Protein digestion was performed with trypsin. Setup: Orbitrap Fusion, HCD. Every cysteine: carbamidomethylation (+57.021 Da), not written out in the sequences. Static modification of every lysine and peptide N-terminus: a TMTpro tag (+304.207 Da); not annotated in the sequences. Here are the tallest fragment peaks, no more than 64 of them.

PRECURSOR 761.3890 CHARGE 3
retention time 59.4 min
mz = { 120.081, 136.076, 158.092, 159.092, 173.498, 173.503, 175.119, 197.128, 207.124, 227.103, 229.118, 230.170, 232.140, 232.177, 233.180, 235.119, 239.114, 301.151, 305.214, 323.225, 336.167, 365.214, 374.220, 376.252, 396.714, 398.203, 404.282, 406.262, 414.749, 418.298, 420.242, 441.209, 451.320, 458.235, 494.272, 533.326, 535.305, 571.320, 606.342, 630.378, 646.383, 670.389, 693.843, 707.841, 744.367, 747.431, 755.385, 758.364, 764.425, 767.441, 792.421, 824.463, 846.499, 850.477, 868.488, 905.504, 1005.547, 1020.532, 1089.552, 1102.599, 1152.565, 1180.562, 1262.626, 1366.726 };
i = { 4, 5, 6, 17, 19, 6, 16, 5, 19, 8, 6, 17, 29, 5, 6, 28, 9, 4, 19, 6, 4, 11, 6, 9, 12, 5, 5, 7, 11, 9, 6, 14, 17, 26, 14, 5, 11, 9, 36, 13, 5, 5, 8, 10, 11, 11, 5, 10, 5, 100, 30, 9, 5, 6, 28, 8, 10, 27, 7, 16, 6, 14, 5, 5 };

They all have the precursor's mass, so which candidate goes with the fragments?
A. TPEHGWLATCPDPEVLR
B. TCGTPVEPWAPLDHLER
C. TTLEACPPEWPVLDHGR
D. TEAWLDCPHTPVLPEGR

Answer: D (TEAWLDCPHTPVLPEGR).

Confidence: 0.99
Peak labels:
767.441	y7
606.342	b3
792.421	b4
232.140	y2
868.488	y8
235.119	int PH
1020.532	b6
458.235	y4
207.124	int PH-CO
305.214	cleaved tag
159.092	imm W
1102.599	y10
175.119	y1
1180.562	b7
494.272	y9-H2O++
441.209	y4-NH3
535.305	b2
707.841	b9++
1005.547	y9
758.364	b10++
571.320	y5
239.114	int HT
905.504	b5
227.103	int PE
406.262	b1
1152.565	a7
850.477	y8-H2O
229.118	int LD
158.092	y1-NH3
764.425	a4
755.385	prec-H2O+++
197.128	int PV
670.389	y6
1262.626	y11
336.167	int PHT